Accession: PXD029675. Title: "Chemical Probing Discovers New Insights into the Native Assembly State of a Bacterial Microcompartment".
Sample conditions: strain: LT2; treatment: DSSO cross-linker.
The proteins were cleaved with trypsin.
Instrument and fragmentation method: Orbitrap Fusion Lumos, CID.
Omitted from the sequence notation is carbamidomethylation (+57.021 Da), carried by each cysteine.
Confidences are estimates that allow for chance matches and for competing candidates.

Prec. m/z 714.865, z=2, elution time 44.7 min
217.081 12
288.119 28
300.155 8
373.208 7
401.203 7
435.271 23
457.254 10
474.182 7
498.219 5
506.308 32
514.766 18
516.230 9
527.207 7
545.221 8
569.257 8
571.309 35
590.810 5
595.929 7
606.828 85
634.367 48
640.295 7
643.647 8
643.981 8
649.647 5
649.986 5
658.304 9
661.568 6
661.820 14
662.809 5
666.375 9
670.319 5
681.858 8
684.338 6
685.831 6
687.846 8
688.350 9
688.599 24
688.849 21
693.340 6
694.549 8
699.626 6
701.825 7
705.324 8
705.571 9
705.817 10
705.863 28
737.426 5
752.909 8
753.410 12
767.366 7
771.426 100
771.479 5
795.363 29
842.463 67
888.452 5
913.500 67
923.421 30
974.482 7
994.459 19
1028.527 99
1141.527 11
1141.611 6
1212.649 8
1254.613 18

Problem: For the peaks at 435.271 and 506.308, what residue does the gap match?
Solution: A gap of 71.037 fits alanine (A), residue mass 71.037.

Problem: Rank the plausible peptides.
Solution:
  SEAIDAAHQAFLR	very strong, 99%

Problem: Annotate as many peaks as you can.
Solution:
771.43: y6
1028.53: y9
606.83: y11(2+)
913.50: y8
842.46: y7
634.37: y5
571.31: y10(2+)
506.31: y4
923.42: b9
795.36: b8
288.12: b3
705.86: precursor-H2O(2+)
435.27: y3
994.46: b10
1254.61: b12
514.77: y9(2+)
217.08: b2
1141.53: b11
457.25: y8(2+)
658.30: b7
516.23: b5
569.26: b6-H2O
300.16: int AID
1212.65: y11
767.37: a8
640.30: b7-H2O
401.20: b4
373.21: a4
1141.61: y10
498.22: b5-H2O